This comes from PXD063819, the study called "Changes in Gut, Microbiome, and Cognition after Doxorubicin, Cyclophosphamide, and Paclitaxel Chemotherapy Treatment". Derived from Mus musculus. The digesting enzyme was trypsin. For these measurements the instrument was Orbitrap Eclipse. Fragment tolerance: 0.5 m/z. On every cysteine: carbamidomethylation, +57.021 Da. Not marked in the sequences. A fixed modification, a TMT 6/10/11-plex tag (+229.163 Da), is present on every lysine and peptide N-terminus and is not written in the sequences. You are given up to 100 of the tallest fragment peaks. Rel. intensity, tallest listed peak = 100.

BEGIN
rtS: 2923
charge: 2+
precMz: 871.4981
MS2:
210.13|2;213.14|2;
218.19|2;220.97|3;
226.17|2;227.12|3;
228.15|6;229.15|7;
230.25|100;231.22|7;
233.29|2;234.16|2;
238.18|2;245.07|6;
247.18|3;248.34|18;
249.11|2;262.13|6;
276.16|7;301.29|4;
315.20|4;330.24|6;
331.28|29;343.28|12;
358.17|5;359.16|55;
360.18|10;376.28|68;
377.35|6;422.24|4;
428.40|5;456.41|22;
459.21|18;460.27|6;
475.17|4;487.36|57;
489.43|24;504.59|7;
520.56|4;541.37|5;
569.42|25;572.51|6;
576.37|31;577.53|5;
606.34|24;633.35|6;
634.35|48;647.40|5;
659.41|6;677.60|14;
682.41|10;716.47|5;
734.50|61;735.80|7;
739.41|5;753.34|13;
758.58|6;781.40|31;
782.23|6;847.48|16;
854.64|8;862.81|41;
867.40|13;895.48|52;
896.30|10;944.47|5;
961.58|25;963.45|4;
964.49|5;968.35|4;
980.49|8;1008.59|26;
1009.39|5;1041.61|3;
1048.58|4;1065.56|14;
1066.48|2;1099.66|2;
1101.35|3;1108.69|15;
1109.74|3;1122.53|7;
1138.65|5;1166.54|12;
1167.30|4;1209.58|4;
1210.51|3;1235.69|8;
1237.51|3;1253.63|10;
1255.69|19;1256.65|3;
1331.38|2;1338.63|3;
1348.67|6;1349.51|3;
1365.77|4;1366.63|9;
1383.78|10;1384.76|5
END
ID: EQFFNLGTSIK
ID confidence: firm
Could also be: none found
Mods: only the fixed ones | Monoisotopic mass: 1740.9816 Da | Precursor error: +0.0 ppm | Matched intensity: 66% | Backbone bonds with an ion: 10 of 10 | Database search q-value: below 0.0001 | Protein match: 3 beta-hydroxysteroid dehydrogenase/Delta 5-->4-isomerase type 3 (Hsd3b3, P26150) | Species: Mus musculus | Neutral mass: 1740.982 Da | Order not shown by the fragments: none
Matched peaks:
| m/z | ion |
|---|---|
| 376.28 | y1 |
| 734.50 | y5 |
| 487.36 | b2 |
| 359.16 | b1 |
| 895.48 | b5 |
| 634.35 | b3 |
| 862.81 | prec-H2O++ |
| 576.37 | y3 |
| 781.40 | b4 |
| 331.28 | a1 |
| 1008.59 | b6 |
| 961.58 | y7 |
| 606.34 | a3 |
| 489.43 | y2 |
| 1255.69 | y9 |
| 459.21 | a2 |
| 847.48 | y6 |
| 1108.69 | y8 |
| 677.60 | y4 |
| 1065.56 | b7 |
| 753.34 | a4 |
| 1166.54 | b8 |
| 1383.78 | y10 |
| 896.30 | b5 iso1 |
| 1253.63 | b9 |
| 360.18 | b1 iso1 |
| 1366.63 | b10 |
| 1235.69 | b9-H2O |
| 782.23 | b4 iso1 |
| 377.35 | y1 iso1 |
| 659.41 | y4-H2O |
| 1348.67 | b10-H2O |
| 1009.39 | b6 iso1 |
| 716.47 | y5-H2O |
| 1138.65 | a8 |
| 577.53 | y3 iso1 |
| 1384.76 | y10 iso1 |
| 1048.58 | b7-NH3 |
| 1365.77 | y10-H2O |
| 1256.65 | y9 iso1 |
| 1109.74 | y8 iso1 |
| 1349.51 | b10-H2O iso1 |
| 1066.48 | b7 iso1 |